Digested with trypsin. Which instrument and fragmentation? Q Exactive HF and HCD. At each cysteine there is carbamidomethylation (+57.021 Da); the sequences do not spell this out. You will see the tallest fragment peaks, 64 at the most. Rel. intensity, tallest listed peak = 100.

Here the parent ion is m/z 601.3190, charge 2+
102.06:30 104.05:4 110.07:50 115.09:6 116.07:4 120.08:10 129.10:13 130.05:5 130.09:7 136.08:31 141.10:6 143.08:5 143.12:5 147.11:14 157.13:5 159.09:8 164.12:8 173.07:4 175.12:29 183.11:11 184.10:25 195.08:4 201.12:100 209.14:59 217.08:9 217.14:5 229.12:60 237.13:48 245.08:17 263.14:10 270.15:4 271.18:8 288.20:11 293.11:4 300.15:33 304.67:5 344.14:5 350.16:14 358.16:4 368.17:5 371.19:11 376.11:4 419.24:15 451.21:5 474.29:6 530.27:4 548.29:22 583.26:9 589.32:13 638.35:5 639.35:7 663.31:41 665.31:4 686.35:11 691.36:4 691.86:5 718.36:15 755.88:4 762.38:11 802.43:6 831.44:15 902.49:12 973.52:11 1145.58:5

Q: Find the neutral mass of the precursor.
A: 1200.623 Da, i.e. (m/z − 1.00728) × 2.

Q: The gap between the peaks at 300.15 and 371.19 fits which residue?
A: Delta = 71.04; match: alanine (A) (residue mass 71.04).

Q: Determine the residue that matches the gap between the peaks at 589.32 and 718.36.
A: gap=129.04; residue=glutamate (E); residue mass=129.04

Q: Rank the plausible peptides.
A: DLAALEDK(+100.02)VK
Match confidence: 0.99

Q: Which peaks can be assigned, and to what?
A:
- y1, 147.11
- y3, 474.29
- y4, 589.32
- y5, 718.36
- y6, 831.44
- y7, 902.49
- y8, 973.52
- b2, 229.12
- b3, 300.15
- b4, 371.19
- y1-H2O, 129.10
- y1-NH3, 130.09
- a2, 201.12
- internal LED, 358.16
- immonium E, 102.06